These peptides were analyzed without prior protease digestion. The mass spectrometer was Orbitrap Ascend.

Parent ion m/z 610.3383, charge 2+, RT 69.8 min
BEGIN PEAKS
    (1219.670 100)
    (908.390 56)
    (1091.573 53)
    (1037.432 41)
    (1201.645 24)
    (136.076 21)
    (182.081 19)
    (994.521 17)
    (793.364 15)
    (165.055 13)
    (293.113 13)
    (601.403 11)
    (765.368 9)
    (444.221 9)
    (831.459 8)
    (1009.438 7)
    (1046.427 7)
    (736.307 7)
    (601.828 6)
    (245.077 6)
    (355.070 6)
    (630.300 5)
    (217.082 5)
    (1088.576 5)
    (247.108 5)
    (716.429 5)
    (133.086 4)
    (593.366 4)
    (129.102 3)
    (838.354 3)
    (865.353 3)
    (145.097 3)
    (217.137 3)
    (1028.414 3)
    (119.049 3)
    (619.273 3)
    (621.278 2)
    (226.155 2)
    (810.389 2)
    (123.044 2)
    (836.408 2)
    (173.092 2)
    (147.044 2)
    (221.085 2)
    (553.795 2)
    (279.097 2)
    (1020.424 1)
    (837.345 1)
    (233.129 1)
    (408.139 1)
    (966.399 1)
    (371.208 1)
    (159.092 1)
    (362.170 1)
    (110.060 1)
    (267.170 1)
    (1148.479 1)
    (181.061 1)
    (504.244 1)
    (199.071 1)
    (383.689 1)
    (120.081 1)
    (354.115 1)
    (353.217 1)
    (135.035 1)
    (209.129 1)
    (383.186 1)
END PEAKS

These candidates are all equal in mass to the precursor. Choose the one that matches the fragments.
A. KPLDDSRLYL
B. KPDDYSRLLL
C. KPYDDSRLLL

C
b and y ions matched: 4 for A, 6 for B and 9 for C.

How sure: 0.99
Assignments:
ion	m/z
y5	601.403
y6	716.429
y7	831.459
y8	994.521
y9	1091.573
b2	226.155
b4	504.244
b5	619.273
b9	1088.576
b2-17	209.129
b3-18	371.208
parent-17^2	601.828
parent	1219.670
Y immonium	136.076
Another precursor seems to contribute: ATDRWYDEY, 2+, precursor 609.76. Ions: b2 173.092, y1 182.081, b4 444.221, b5 630.300, b6 793.364, b7 908.390, b8 1037.432, y7 1046.427